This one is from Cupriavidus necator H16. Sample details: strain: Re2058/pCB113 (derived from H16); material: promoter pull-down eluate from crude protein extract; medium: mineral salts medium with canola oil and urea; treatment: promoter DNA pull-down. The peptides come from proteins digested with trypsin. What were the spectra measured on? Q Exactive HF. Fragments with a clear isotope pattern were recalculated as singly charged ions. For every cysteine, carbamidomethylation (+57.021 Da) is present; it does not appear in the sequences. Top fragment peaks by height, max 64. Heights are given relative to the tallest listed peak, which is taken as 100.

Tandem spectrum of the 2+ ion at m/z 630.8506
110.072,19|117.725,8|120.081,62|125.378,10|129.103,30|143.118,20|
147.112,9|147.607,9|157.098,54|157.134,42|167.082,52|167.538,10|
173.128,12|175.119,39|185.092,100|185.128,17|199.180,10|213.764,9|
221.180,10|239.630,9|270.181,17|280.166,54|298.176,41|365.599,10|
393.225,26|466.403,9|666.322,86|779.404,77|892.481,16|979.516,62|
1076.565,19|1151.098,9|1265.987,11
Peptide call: LAPSILSADFAR
Conf.: 0.50
Other possibilities: IAPSILSADFAR - 0.50
I/L variants: identical fragment masses.
Assigned peaks (first sequence):
110.072,19 (?)|117.725,8 (?)|120.081,62 (imm(F))|125.378,10 (?)|129.103,30 (?)|143.118,20 (?)|
147.112,9 (?)|147.607,9 (?)|157.098,54 (internal-PS-CO)|157.134,42 (a2)|167.082,52 (internal-PS-H2O)|167.538,10 (?)|
173.128,12 (?)|175.119,39 (y1)|185.092,100 (internal-PS)|185.128,17 (b2)|199.180,10 (?)|213.764,9 (?)|
221.180,10 (?)|239.630,9 (?)|270.181,17 (?)|280.166,54 (internal-PSI-H2O)|298.176,41 (internal-PSI)|365.599,10 (?)|
393.225,26 (y3)|466.403,9 (?)|666.322,86 (y6)|779.404,77 (y7)|892.481,16 (y8)|979.516,62 (y9)|
1076.565,19 (y10)|1151.098,9 (?)|1265.987,11 (?)